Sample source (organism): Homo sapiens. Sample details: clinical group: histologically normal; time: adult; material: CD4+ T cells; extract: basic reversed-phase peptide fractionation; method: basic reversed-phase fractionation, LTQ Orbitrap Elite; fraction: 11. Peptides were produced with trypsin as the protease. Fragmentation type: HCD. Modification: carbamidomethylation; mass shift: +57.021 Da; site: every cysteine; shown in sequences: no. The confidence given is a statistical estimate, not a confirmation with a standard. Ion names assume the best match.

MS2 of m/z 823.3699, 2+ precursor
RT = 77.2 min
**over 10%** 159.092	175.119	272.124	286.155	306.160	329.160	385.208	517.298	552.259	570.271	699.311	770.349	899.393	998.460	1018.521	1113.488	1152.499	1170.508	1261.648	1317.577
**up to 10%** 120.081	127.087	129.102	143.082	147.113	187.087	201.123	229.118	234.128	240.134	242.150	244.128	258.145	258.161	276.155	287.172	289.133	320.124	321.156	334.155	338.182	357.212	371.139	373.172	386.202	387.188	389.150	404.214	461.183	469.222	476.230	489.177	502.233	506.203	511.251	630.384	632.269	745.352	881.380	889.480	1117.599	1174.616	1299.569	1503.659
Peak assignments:
175.12,y1 +R
338.18,y2 +Y
469.22,y3 +M
570.27,y4 +T
699.31,y5 +E
770.35,y6 +A
899.39,y7 +E
998.46,y8 +V
1113.49,y9 +D
1170.51,y10 +G
1317.58,y11 +F
1503.66,y12 +W
143.08,b1 +(carb)-V
329.16,b2 +W
476.23,b3 +F
321.16,y2-17
552.26,y4-18
881.38,y7-18
1152.50,y10-18
1299.57,y11-18
201.12,internal VE-28
229.12,internal VE
272.12,internal GDV
306.16,internal WF-28
320.12,internal FGD
334.16,internal WF
506.20,internal WFGD
120.08,immonium F
159.09,immonium W
What it could be:
1. (carb)-VWFGDVEAETMYR (99%)
PTMs: carbamylation on the N-terminus | Molecular formula: C74H104N18O23S | Measured neutral mass: 1644.725 Da